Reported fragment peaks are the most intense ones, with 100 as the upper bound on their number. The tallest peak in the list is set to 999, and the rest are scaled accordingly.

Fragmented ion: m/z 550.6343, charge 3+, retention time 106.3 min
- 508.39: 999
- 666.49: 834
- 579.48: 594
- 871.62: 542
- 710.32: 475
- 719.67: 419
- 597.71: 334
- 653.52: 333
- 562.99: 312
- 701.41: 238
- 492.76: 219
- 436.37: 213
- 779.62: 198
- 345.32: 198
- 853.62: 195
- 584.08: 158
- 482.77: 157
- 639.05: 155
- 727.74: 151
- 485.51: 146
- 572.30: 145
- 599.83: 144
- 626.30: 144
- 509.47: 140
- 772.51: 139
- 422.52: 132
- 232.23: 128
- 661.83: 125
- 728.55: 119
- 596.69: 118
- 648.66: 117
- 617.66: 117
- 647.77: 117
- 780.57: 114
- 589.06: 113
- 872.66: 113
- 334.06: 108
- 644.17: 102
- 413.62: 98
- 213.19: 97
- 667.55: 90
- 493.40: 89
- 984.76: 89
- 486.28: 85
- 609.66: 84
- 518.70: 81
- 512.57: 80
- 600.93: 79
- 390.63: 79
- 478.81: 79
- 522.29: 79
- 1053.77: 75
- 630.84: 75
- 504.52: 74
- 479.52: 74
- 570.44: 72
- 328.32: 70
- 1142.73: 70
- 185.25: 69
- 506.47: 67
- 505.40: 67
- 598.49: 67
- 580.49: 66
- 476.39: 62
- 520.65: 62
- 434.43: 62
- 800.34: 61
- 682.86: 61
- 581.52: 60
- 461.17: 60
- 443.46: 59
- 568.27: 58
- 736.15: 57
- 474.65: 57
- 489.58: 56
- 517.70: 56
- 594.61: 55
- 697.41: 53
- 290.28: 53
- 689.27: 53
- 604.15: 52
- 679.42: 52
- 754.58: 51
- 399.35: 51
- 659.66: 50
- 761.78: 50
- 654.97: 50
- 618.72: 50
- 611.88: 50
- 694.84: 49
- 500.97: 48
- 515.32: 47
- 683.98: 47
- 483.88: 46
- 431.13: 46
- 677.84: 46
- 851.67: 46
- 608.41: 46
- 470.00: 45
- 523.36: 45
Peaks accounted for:
ion	m/z
y2	232.23
y3	345.32
y4	508.39
y5	579.48
y5^2+	290.28
y6	666.49
y6^2+	334.06
y7	779.62
y12^2+	597.71
y14^2+	661.83
y15^2+	719.67
b2	213.19
b4	399.35
b9	772.51
b10	871.62
b10^2+	436.37
b11	984.76
b13	1142.73
b14^2+	653.52
b15^2+	710.32
y12-H2O^2+	589.06
b13-H2O^2+	562.99
a2	185.25
y4 iso1	509.47
y5 iso1	580.49
y6 iso1	667.55
y7 iso1	780.57
b10 iso1	872.66
Rank 1: VLDAGTGTGVLSAYLGR
Probability: 0.99
Lower-ranked matches: none found
Matched intensity: 54%
Bonds covered: 11 of 16

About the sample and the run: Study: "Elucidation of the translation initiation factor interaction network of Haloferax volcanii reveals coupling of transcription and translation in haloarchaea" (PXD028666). The analysed material came from Haloferax volcanii. The study maps the protein-protein interaction network of archaeal translation initiation factors and RNA polymerase subunits in Haloferax volcanii. N-terminally His6-tagged baits were overproduced in deletion or wild-type strains, affinity isolated under high salt, and co-isolated proteins identified by LC-MS/MS, with DHFR-overproducing and empty-vector strains as negative controls, in three biological replicates. enzyme=trypsin. Setup: LTQ Orbitrap Velos, CID. Fragment masses are of low resolution, good to about 0.5 m/z.